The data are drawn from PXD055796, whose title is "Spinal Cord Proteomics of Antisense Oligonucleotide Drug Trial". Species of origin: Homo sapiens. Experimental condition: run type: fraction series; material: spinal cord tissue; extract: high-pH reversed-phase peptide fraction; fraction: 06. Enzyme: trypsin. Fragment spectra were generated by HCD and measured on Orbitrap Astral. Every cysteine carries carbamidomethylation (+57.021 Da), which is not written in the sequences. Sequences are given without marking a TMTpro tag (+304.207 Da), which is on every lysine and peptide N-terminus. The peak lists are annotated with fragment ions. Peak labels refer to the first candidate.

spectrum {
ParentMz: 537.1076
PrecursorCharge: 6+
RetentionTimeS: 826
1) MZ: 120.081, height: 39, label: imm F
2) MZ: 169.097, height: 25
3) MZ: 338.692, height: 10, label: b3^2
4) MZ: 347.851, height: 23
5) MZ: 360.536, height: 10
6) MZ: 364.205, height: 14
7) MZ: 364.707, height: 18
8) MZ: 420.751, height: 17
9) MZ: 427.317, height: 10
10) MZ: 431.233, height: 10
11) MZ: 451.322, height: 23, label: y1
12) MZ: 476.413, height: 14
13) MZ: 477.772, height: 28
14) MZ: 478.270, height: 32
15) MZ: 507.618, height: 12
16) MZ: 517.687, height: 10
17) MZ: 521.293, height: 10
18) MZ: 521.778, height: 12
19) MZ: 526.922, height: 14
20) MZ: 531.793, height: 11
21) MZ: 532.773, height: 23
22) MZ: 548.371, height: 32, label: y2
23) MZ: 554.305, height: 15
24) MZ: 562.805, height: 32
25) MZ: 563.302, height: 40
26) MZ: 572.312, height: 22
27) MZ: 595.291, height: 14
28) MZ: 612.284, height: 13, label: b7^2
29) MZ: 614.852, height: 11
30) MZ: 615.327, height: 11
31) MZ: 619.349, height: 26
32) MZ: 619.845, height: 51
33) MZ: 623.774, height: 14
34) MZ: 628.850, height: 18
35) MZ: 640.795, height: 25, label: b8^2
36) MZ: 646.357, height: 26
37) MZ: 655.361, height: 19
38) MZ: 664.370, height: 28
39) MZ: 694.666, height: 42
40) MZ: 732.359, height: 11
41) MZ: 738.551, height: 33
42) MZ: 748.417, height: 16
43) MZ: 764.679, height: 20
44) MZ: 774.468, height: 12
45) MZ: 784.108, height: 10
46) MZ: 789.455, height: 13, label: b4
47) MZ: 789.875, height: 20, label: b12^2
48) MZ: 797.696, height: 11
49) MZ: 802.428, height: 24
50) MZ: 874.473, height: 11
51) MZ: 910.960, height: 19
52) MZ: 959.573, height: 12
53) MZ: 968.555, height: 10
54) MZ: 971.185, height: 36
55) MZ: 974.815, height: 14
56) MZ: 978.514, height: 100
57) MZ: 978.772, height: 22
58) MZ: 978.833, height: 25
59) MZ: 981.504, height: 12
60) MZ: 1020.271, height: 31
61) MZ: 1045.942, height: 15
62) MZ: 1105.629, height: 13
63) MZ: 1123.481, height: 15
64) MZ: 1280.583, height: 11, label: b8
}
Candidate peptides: {"HYALNCCGLAGGVEQFISDICPK": 0.85}
Modifications: only the fixed ones
Chemical formula: C128[13C]14H223N33[15N]4O41S3
Calculated mass: 3216.6015 Da
Error: +0.1 ppm
Explained intensity: 14%
Cleavages seen: 7 of 22
Organism: Homo sapiens
Stretches of unproven order: H1-A3, N5-C7, L9-G12, V13-C21